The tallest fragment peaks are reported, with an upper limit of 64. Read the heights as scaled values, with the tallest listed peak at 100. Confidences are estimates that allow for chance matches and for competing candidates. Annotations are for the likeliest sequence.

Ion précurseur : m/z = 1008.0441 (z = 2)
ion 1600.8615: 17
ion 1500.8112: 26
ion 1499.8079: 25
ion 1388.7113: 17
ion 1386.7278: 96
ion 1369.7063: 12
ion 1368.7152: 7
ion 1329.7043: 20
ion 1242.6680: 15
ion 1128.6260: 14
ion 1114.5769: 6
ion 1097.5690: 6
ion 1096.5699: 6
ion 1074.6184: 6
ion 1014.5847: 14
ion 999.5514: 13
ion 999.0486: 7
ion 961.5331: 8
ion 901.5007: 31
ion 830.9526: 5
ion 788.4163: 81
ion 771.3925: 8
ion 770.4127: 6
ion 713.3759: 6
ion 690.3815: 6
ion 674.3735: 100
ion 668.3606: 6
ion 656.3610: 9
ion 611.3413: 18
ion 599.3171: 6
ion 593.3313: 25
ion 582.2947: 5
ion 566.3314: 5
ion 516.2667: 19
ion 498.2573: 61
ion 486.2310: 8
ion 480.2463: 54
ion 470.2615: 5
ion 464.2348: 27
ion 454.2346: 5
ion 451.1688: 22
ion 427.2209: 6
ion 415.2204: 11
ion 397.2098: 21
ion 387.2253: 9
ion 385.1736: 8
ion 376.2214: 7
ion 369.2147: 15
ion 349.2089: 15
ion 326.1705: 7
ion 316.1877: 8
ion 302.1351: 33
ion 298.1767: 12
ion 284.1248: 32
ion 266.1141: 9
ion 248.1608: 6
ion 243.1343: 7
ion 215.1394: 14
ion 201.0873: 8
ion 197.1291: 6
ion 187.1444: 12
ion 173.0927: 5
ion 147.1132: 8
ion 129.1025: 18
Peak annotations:
147.1132	y1
248.1608	y2
349.2089	y3
464.2348	y4
674.3735	y6
788.4163	y7
901.5007	y8
1014.5847	y9
1128.6260	y10
1242.6680	y11
1329.7043	y12
1386.7278	y13
1499.8079	y14
1600.8615	y15
201.0873	b2
302.1351	b3
415.2204	b4
516.2667	b5
1114.5769	b11
129.1025	y1-H2O
656.3610	y6-H2O
770.4127	y7-H2O
771.3925	y7-NH3
1368.7152	y13-H2O
1369.7063	y13-NH3
284.1248	b3-H2O
397.2098	b4-H2O
498.2573	b5-H2O
611.3413	b6-H2O
668.3606	b7-H2O
1096.5699	b11-H2O
173.0927	a2
387.2253	a4
187.1444	TL-CO internal
197.1291	TL-H2O internal
215.1394	TL internal
298.1767	TLT-H2O internal
316.1877	TLT internal
326.1705	PID internal
427.2209	PIDT internal
1097.5690	b11-H2O 13C
1500.8112	y14 13C
Rank 1: EATLTIGSNNLINPIDTTK
Confidence in the match: confident
Mods: none
Monoisotopic mass: 2014.0582 Da
Cleavages seen: 16 of 18
From protein: Uncharacterized protein (MMP1021, Q6LYH0)
Protein positions: 181-199
Taxon: Methanococcus maripaludis
Order not fixed by the main ion series: E1-A2, P14-I15

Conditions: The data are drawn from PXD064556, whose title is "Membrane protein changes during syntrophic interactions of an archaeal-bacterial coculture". Species listed for the study: Nitratidesulfovibrio vulgaris str. Hildenborough and Methanococcus maripaludis S2. Experimental condition: treatment: monoculture; material: whole cells; medium: CCMA medium, anaerobic, 37 °C; time: stationary phase. Proteolytic enzyme: trypsin. Fragmentation by HCD; spectra measured on Orbitrap Exploris 480.